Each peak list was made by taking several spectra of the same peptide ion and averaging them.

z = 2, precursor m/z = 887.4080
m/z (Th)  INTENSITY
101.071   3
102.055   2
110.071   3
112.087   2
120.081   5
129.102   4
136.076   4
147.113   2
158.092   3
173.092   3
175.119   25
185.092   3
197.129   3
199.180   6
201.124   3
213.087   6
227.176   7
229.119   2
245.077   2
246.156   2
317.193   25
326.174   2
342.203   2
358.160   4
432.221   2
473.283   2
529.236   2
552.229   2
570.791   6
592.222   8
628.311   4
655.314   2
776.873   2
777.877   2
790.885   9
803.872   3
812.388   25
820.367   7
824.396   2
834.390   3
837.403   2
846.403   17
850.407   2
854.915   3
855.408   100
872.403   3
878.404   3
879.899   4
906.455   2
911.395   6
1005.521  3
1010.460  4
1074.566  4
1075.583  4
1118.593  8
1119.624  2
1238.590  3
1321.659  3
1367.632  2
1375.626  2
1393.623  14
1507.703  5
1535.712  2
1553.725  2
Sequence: EM[Oxidation]LEDLVAAAFNDAAR + a sodium ion in place of a proton (+21.982 Da) (site open) - firm
Species: Escherichia coli
Assigned peaks: a(1) at 102.055, immonium R-NH3 at 112.087, immonium F at 120.081, y(1)-NH3 at 158.092, y(1) at 175.119, b(2)-CH4SO at 213.087, y(2) at 246.156, y(3) at 317.193, b(3)-CH4SO at 326.174, y(4) at 432.221, y(5)-NH3 at 529.236, b(5)-CH4SO at 592.222, y(12)++ at 628.311, prec-CH4SO++ at 855.408, prec-H2O++ at 878.404, y(9) at 906.455, y(10) at 1005.521, b(9) at 1010.460, y(11) at 1118.593, y(12)-NH3 at 1238.590, y(13)-NH3 at 1367.632, b(13)-CH4SO at 1393.623, b(15)-CH4SO at 1535.712

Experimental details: The origin of the sample is Escherichia coli. These are HCD spectra.